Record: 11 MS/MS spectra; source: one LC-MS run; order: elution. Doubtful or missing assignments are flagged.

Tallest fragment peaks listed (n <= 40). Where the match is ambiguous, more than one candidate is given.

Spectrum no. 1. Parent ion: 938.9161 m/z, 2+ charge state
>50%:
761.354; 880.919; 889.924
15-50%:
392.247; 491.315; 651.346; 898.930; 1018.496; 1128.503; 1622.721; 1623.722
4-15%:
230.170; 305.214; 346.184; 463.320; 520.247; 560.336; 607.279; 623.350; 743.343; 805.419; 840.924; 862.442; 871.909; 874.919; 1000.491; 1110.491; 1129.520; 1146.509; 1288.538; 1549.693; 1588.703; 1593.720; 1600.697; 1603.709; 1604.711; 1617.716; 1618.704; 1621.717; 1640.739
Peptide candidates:
  [TMTpro]-SVC[Carbamidomethyl]PGGSS[Phospho]PGSSSGGGR, probability 90%
  [TMTpro]-SVC[Carbamidomethyl]PGGS[Phospho]SPGSSSGGGR, probability 10%
The doubt is over which residue is modified.
Annotation, assuming the first:
305.21  intact tag
346.18  y4
392.25  b1
463.32  a2
491.32  b2
520.25  y6
607.28  y7
623.35  a3
651.35  b3
743.34  y9-H2O
761.35  y9
805.42  b5
862.44  b6
889.92  p-H3PO4++
1018.50  b8-H3PO4
1128.50  y14-H3PO4
1288.54  y15-H3PO4

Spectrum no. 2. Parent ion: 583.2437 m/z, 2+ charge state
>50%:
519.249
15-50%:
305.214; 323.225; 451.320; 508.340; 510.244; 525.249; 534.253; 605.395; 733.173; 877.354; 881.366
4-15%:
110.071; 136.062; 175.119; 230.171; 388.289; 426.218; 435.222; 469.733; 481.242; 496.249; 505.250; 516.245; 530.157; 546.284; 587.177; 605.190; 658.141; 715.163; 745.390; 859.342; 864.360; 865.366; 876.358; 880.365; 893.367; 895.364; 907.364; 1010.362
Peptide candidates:
  [Acetyl]-SS[Phospho]PS[Phospho]PGK[TMTpro], probability 85%
  other, probability 15%
Annotation:
305.21  intact tag
426.22  y5-H2O++
435.22  y5++
451.32  y1
469.73  y6-H3PO4++
508.34  y2
534.25  p-H3PO4++
605.40  y3
658.14  b5
715.16  b6

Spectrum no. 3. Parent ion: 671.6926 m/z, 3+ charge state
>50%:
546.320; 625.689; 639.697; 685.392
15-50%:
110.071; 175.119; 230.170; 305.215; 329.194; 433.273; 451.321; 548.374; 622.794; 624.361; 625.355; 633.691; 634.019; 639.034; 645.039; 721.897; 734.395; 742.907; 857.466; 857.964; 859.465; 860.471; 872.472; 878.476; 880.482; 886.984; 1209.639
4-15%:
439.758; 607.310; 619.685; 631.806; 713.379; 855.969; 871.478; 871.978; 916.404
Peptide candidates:
  [TMTpro]-GTT[Phospho]PPRSPEASPK[TMTpro], probability 75%
  [TMTpro]-GT[Phospho]TPPRSPEASPK[TMTpro], probability 10%
  other, probability 15%
The doubt is over which residue is modified.
Annotation, assuming the first:
305.22  intact tag
451.32  y1
546.32  b3-H3PO4
548.37  y2
639.03  p-H3PO4+++
685.39  y10++
1209.64  b9-H3PO4

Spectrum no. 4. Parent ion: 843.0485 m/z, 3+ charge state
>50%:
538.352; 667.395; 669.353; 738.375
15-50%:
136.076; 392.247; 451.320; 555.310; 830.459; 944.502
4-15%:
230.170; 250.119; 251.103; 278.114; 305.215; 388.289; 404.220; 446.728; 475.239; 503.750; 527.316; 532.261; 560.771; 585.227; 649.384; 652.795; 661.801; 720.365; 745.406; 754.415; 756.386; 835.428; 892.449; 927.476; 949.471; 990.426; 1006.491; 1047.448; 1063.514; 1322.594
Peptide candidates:
  [TMTpro]-TMNPGGSGGARC[Carbamidomethyl]S[Phospho]LS[Phospho]AEVRR, probability 60%
  other, probability 40%
Annotation:
305.22  intact tag
446.73  y7-H2O++
892.45  y7-H2O
949.47  b7
1006.49  b8
1063.51  b9

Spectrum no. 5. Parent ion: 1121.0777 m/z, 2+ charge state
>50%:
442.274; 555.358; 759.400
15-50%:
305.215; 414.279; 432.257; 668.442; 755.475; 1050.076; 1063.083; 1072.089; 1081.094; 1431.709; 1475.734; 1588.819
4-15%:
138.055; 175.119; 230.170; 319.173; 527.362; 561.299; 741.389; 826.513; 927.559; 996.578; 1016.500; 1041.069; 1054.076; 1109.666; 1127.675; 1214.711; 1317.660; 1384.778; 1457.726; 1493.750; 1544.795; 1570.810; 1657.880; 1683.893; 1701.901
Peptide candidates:
  [TMTpro]-HIISATSLSTS[Phospho]PTELGSR, probability 95%
Annotation:
175.12  y1
305.22  intact tag
319.17  y3
414.28  a1
432.26  y4
442.27  b1
527.36  a2
555.36  b2
561.30  y5
668.44  b3
741.39  y7-H2O
755.48  b4
759.40  y7
826.51  b5
927.56  b6
996.58  b7-H2O
1016.50  y10-H3PO4
1072.09  p-H3PO4++
1109.67  b8-H2O
1127.68  b8
1214.71  b9
1317.66  y13-H3PO4
1384.78  b11-H3PO4
1475.73  y15-H3PO4
1588.82  y16-H3PO4
1701.90  y17-H3PO4

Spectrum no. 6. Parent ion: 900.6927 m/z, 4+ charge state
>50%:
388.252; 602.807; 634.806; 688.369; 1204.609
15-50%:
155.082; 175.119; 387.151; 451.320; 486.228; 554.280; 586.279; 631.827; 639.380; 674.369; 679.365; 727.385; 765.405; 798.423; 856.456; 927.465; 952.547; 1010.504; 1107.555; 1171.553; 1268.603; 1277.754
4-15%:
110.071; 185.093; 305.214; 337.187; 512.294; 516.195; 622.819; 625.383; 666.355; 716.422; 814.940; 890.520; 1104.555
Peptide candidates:
  [TMTpro]-T[Phospho]PPRDLPTIPGVTSPSSDEPPM[Oxidation]EASQSHLR, probability 90%
Annotation:
110.07  immonium H
155.08  internal PG
175.12  y1
185.09  internal SP
305.21  intact tag
387.15  internal PSSD
486.23  b1
512.29  y4
516.20  internal PSSDE
554.28  y10-CH4SO++
586.28  y10++
602.81  y11-CH4SO++
622.82  b8-H2O++
631.83  b8++
634.81  y11++
639.38  b9-H3PO4++
679.37  b9-H2O++
688.37  b9++
716.42  b11-H3PO4++
727.39  y6
765.41  b11++
798.42  y7
814.94  b12++
856.46  b13-H2O++
927.47  y8
1010.50  y9-CH4SO
1107.56  y10-CH4SO
1171.55  y10
1204.61  y11-CH4SO
1268.60  y11
1277.75  b9-H3PO4

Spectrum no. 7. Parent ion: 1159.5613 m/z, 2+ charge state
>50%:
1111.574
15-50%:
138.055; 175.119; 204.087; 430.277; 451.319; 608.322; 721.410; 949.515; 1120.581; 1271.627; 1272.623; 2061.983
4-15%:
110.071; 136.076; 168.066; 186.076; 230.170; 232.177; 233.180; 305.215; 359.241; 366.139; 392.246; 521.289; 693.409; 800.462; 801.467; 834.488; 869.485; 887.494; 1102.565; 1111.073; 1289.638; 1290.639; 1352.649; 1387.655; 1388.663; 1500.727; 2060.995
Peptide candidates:
  [TMTpro]-SESLIDAS[Phospho]EDSQLEAAIR, probability 60%
  [TMTpro]-SESLIDASEDS[Phospho]QLEAAIR, probability 40%
The doubt is over which residue is modified.
Annotation, assuming the first:
175.12  y1
305.22  intact tag
359.24  y3
392.25  b1
430.28  y4
521.29  b2
608.32  b3
693.41  a4
721.41  b4
800.46  y7
834.49  b5
869.49  y8-H2O
887.49  y8
949.52  b6
1271.63  y12-H3PO4

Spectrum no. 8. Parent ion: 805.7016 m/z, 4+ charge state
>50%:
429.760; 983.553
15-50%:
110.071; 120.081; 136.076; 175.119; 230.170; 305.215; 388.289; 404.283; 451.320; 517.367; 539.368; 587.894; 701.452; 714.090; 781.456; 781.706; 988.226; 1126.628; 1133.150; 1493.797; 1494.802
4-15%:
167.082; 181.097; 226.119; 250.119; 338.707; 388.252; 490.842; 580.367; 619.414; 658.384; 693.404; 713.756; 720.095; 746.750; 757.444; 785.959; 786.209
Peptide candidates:
  [TMTpro]-QSRIS[Phospho]PIQK[TMTpro]PQGLDPVEILQER, probability 90%
Annotation:
175.12  y1
305.22  intact tag
338.71  b3++
429.76  b5-H3PO4++
658.38  y5
983.55  y8
1493.80  y13
1494.80  y13 13C

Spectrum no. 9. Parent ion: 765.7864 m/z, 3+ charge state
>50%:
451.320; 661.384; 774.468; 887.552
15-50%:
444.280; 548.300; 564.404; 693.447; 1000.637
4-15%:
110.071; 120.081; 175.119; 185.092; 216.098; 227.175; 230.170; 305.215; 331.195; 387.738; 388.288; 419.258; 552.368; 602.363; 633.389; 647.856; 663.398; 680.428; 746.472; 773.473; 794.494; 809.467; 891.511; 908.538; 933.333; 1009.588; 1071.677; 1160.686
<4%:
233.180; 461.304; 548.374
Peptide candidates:
  [TMTpro]-NEIIILANTTNTELK[TMTpro], probability 99%
Annotation:
216.10  internal NT
227.18  internal II
305.22  intact tag
419.26  b1
451.32  y1
548.30  b2
564.40  y2
633.39  a3
661.38  b3
693.45  y3
746.47  a4
774.47  b4
794.49  y4
809.47  y12-NH3++
887.55  b5
891.51  y5-NH3
908.54  y5
1000.64  b6
1009.59  y6
1071.68  b7

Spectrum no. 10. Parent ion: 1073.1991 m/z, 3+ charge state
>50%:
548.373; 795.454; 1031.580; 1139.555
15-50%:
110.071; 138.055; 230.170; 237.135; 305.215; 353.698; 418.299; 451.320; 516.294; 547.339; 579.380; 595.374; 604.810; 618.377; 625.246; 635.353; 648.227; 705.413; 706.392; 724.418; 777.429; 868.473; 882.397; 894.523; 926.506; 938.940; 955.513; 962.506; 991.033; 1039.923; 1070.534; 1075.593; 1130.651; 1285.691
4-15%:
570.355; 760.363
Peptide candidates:
  [TMTpro]-LEASYSDS[Phospho]PPGEEDLLVHVAEGSK[TMTpro], probability 99%
Annotation:
110.07  immonium H
237.14  internal VH
305.22  intact tag
418.30  b1
451.32  y1
516.29  y7++
547.34  b2
595.37  y3
618.38  b3
625.25  internal PPGEED
705.41  b4
724.42  y4
795.45  y5
868.47  b5
894.52  y6
955.51  b6
991.03  y16++
1031.58  y7
1070.53  b7
1130.65  y8
1139.56  b8-H3PO4

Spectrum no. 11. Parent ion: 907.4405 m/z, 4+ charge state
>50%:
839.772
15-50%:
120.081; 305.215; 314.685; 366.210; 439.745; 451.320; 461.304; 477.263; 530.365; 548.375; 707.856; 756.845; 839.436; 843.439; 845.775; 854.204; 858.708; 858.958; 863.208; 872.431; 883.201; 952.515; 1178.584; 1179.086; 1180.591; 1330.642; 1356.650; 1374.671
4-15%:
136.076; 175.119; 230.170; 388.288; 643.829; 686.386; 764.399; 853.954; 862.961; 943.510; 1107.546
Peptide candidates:
  [TMTpro]-S[Phospho]RNSFSSYAQLPK[TMTpro]PTS[Phospho]TYSLSSFFR, probability 40%
  [TMTpro]-SRNS[Phospho]FSSYAQLPK[TMTpro]PTS[Phospho]TYSLSSFFR, probability 30%
  [TMTpro]-S[Phospho]RNSFSSYAQLPK[TMTpro]PT[Phospho]STYSLSSFFR, probability 10%
  [TMTpro]-SRNS[Phospho]FSSYAQLPK[TMTpro]PT[Phospho]STYSLSSFFR, probability 5%
  other, probability 15%
The doubt is over which residue is modified.
Annotation, assuming the first:
120.08  immonium F
136.08  immonium Y
175.12  y1
305.22  intact tag
366.21  b4-H3PO4++
439.75  b5-H3PO4++
643.83  b9-H3PO4++
707.86  b10-H3PO4++
756.85  b10++
764.40  b11-H3PO4++
843.44  y7
952.52  y14-H3PO4++
1107.55  y9
1374.67  y12-H3PO4

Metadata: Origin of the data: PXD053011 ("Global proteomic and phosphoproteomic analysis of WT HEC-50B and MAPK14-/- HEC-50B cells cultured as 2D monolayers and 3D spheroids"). Species: Homo sapiens. Conditions of this sample: strain: HEC-50B; material: cells; time: 12 days culture; extract: phosphopeptides (Fe-NTA enrichment); mixed conditions: wild type and MAPK14 knockout, 2D monolayer and 3D spheroid; fraction: 3. Proteins were cut into peptides with trypsin. Instrument = Orbitrap Exploris 480; fragmentation = HCD.